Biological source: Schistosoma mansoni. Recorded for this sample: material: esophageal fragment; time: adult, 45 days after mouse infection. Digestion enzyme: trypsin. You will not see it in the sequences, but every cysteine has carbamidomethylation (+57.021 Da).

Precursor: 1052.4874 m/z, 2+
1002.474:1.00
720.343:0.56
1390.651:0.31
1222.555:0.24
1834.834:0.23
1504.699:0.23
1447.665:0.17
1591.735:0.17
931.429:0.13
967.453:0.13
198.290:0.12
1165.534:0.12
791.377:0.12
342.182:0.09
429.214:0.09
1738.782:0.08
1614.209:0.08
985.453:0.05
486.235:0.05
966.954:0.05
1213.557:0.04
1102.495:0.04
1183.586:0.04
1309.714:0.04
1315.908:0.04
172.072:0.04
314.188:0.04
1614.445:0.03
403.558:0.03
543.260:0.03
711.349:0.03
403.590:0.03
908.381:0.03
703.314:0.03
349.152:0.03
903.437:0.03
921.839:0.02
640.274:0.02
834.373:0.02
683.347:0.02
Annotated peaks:
- y_7, 720.343
- y_8 +A, 791.377
- y_10 +PN, 1002.474
- y_11 +Y, 1165.534
- y_12 +G, 1222.555
- y_14 +PA, 1390.651
- y_15 +G, 1447.665
- y_16 +G, 1504.699
- y_17 +S, 1591.735
- y_18 +F, 1738.782
- y_20²⁺ +PP, 966.954
- b_2 +GN, 172.072
- b_12, 1102.495
- y_7-NH3, 703.314
- y_10-NH3, 985.453
- b_4-NH3, 349.152
- b_7-NH3, 640.274
- PPF internal, 342.182
- PPFS internal, 429.214
- PPFSG internal, 486.235
Suggested sequence: GNPPFSGGPAGYPNAPGGGYNR
Conf.: 0.99
PTMs: none | Molecular formula: C93H130N28O29 | Calculated mass: 2102.9559 Da | Error: +2.1 ppm | Share of listed intensity explained: 75% | Backbone bonds with an ion: 11 of 21 | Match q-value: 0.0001 | Species: Schistosoma mansoni | Precursor neutral mass: 2102.960 Da